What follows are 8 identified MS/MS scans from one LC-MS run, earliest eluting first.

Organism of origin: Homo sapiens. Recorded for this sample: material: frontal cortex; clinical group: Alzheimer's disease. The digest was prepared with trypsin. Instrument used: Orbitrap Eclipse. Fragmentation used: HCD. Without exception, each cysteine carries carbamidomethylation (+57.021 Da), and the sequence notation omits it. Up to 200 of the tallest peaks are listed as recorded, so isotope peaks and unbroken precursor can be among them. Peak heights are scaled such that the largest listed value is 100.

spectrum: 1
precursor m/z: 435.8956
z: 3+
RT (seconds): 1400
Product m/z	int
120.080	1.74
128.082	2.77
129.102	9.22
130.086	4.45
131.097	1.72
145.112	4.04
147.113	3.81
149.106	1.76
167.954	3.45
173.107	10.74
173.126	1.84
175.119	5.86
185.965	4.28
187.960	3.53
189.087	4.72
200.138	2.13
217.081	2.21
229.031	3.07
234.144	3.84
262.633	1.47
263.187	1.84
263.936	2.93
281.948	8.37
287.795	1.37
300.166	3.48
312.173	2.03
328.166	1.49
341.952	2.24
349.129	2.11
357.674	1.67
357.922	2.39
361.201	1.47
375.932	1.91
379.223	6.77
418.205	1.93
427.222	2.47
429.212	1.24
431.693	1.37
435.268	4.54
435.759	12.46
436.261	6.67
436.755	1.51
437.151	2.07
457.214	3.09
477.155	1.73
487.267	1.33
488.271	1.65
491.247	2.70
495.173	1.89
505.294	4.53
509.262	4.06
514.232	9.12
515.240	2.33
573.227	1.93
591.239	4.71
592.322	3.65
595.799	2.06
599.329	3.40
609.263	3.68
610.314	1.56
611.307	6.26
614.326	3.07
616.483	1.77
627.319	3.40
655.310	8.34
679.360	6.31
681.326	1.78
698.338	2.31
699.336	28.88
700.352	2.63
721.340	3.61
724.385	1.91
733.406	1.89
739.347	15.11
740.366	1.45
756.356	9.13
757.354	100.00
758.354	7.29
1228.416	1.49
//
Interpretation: GRNEGLSSGTLSK
Match probability: 90%
Modifications: none | Formula: C52H92N18O21 | Monoisotopic mass: 1304.6684 Da | Mass error: -2.7 ppm | Share of listed intensity explained: 14%
Fragment matches: y1 at 147.113, y2 at 234.144, y5 at 505.294, y6 at 592.322, y7 at 679.360, b3 at 328.166, b4 at 457.214, b5 at 514.232, b6 at 627.319, b7++ at 357.674, y1-H2O at 129.102, y1-NH3 at 130.086, y5-NH3 at 488.271, b5 13C at 515.240

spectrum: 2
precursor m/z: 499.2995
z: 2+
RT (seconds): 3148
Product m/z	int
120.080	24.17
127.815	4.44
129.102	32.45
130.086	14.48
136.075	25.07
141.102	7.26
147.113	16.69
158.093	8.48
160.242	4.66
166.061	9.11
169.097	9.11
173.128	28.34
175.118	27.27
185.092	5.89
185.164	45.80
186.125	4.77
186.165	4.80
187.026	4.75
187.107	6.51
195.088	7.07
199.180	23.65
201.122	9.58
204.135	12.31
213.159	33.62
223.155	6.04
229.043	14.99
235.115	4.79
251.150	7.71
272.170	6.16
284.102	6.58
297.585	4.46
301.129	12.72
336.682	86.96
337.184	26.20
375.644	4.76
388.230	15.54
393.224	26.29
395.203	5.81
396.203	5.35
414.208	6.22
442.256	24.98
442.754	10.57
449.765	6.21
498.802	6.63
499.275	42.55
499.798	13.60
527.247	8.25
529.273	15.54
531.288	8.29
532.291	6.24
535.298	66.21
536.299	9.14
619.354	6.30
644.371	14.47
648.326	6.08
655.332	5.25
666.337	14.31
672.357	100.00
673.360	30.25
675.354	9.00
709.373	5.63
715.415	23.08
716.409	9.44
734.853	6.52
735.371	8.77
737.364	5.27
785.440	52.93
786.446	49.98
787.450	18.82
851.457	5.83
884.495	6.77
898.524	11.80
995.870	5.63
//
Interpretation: VLIHFNVR
Match probability: 99%
Modifications: none | Formula: C47H76N14O10 | Monoisotopic mass: 996.5869 Da | Mass error: -2.4 ppm | Share of listed intensity explained: 54%
Fragment matches: y1 at 175.118, y3 at 388.230, y4 at 535.298, y5 at 672.357, y5++ at 336.682, y6 at 785.440, y6++ at 393.224, y7 at 898.524, y7++ at 449.765, b2 at 213.159, y1-NH3 at 158.093, y5-NH3 at 655.332, a2 at 185.164, int IH-CO at 223.155, int IH at 251.150, imm. F at 120.080, y5++ 13C at 337.184, y4 13C at 536.299, y5 13C at 673.360, y6 13C at 786.446, y6 13C2 at 787.450

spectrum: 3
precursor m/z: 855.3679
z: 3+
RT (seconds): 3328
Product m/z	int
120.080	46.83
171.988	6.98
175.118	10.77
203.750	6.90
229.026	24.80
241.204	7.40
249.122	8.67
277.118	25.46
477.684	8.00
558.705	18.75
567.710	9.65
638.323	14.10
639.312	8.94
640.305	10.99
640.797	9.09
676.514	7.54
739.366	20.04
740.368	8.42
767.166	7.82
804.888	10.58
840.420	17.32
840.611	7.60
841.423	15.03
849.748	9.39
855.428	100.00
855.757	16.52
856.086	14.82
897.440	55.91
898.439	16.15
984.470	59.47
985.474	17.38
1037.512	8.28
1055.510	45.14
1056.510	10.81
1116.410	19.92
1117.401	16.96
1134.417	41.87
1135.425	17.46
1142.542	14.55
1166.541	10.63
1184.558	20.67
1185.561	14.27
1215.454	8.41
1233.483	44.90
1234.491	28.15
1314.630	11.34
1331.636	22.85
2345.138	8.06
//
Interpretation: EAYHEGECSAVFEASGTTTQAYR
Match probability: 90%
Modifications: only the fixed ones | Formula: C108H158N30O41S | Monoisotopic mass: 2563.0921 Da | Mass error: -4.0 ppm | Share of listed intensity explained: 63%
Fragment matches: y1 at 175.118, y5 at 638.323, y6 at 739.366, y7 at 840.420, y8 at 897.440, y9 at 984.470, y10 at 1055.510, y11 at 1184.558, b10 at 1134.417, b10++ at 567.710, b11 at 1233.483, y11-H2O at 1166.541, b10-H2O at 1116.410, b10-H2O++ at 558.705, int FE-CO at 249.122, int FE at 277.118, imm. F at 120.080, y6 13C at 740.368, y7 13C at 841.423, y8 13C at 898.439, y9 13C at 985.474, y10 13C at 1056.510, b10 13C at 1135.425, y11 13C at 1185.561, b11 13C at 1234.491

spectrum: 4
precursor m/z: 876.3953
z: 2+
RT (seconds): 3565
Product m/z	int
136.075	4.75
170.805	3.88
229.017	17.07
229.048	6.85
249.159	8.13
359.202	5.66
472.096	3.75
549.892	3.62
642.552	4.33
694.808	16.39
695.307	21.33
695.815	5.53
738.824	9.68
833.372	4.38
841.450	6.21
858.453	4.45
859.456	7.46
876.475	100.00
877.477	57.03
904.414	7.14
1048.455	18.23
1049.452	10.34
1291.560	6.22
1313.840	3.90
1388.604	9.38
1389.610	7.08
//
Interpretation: YLSPGWGSASEEEPSR
Match probability: 90%
Modifications: none | Formula: C76H110N20O28 | Monoisotopic mass: 1750.7798 Da | Mass error: -2.2 ppm | Share of listed intensity explained: 35%
Fragment matches: y3 at 359.202, y7 at 833.372, y8 at 904.414, y10 at 1048.455, y12 at 1291.560, y13 at 1388.604, y13++ at 694.808, a2 at 249.159, imm. Y at 136.075, y13++ 13C at 695.307, y13++ 13C2 at 695.815, y10 13C at 1049.452, y13 13C at 1389.610

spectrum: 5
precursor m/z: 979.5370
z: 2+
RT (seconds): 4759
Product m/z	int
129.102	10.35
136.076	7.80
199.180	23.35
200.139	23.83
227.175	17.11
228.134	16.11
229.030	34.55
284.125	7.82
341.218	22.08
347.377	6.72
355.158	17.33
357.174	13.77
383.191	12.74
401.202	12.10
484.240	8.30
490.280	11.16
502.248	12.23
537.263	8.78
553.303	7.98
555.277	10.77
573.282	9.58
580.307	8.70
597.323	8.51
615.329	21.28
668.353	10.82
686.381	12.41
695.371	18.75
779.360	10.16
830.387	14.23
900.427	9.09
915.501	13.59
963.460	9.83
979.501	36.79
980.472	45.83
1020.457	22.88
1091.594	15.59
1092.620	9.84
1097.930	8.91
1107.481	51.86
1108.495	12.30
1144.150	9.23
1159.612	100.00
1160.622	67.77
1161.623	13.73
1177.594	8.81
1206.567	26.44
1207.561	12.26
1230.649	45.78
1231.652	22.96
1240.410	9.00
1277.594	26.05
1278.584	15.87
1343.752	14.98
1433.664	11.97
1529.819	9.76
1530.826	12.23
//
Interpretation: IITTGELAPQETTITEIK
Match probability: 90%
Modifications: none | Formula: C86H148N20O31 | Monoisotopic mass: 1957.0619 Da | Mass error: -1.3 ppm | Share of listed intensity explained: 40%
Fragment matches: y4 at 490.280, y10 at 1159.612, y10++ at 580.307, y11 at 1230.649, y12 at 1343.752, y14 at 1529.819, b2 at 227.175, b6 at 615.329, y1-H2O at 129.102, b6-H2O at 597.323, a2 at 199.180, int PQE at 355.158, int TGEL at 401.202, y10 13C at 1160.622, y10 13C2 at 1161.623, y11 13C at 1231.652, y14 13C at 1530.826

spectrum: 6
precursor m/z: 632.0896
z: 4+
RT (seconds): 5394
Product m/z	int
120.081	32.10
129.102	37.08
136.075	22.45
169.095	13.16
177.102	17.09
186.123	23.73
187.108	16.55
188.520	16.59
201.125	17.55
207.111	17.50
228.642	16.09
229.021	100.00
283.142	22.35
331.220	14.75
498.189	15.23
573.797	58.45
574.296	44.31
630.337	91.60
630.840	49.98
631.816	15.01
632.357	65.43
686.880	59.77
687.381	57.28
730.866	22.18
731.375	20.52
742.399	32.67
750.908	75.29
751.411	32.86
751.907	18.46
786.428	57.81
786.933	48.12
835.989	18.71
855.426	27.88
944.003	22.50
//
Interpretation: EKPGQVSEVAQLISQTLEQERR
Match probability: 90%
Modifications: none | Formula: C106H181N33O38 | Monoisotopic mass: 2524.3245 Da | Mass error: +1.9 ppm | Share of listed intensity explained: 63%
Fragment matches: y2 at 331.220, y9++ at 573.797, y10++ at 630.337, y11++ at 686.880, y12++ at 750.908, y13++ at 786.428, y16++ at 944.003, b8 at 855.426, y12-NH3++ at 742.399, b3-H2O++ at 169.095, int VS at 187.108, int IS at 201.125, int PGQ at 283.142, y9++ 13C at 574.296, y10++ 13C at 630.840, y11++ 13C at 687.381, y12++ 13C at 751.411, y12++ 13C2 at 751.907, y13++ 13C at 786.933

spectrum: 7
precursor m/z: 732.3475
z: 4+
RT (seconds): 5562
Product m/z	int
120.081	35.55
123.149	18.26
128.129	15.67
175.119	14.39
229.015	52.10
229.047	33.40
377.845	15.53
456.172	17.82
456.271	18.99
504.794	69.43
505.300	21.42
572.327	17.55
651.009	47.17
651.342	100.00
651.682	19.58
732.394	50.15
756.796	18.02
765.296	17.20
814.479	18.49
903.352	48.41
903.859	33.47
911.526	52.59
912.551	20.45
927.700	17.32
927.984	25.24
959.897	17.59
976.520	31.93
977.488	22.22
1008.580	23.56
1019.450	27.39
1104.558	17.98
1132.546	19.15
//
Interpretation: THGCPEWREECSFELPPGALDGLLR
Match probability: 90%
Modifications: only the fixed ones | Formula: C127H192N36O40S2 | Monoisotopic mass: 2925.3538 Da | Mass error: +2.4 ppm | Share of listed intensity explained: 41%
Fragment matches: y1 at 175.119, y8 at 814.479, y9 at 911.526, y9++ at 456.271, y10 at 1008.580, y10++ at 504.794, b4 at 456.172, b12++ at 765.296, b14++ at 903.352, b15++ at 959.897, imm. F at 120.081, y10++ 13C at 505.300, b14++ 13C at 903.859

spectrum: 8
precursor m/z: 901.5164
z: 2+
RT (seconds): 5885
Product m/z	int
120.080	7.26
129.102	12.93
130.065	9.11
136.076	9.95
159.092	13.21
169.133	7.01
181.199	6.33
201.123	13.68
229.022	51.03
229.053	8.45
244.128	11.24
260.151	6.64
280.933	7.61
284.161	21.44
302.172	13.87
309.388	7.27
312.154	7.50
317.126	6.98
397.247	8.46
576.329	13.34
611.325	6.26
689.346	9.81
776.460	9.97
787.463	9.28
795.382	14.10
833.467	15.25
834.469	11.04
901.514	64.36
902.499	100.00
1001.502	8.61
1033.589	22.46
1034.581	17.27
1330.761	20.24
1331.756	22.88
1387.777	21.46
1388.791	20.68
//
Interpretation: SLTLGPSLSLGSISGVSVK
Match probability: 90%
Modifications: none | Formula: C79H140N20O27 | Monoisotopic mass: 1801.0197 Da | Mass error: -0.8 ppm | Share of listed intensity explained: 49%
Fragment matches: y6 at 576.329, y8 at 776.460, y9 at 833.467, y11 at 1033.589, y14 at 1330.761, y15 at 1387.777, b2 at 201.123, b3 at 302.172, y1-H2O at 129.102, b3-H2O at 284.161, b4-H2O at 397.247, precursor++ at 901.514, int SGV at 244.128, y9 13C at 834.469, y14 13C at 1331.756, y15 13C at 1388.791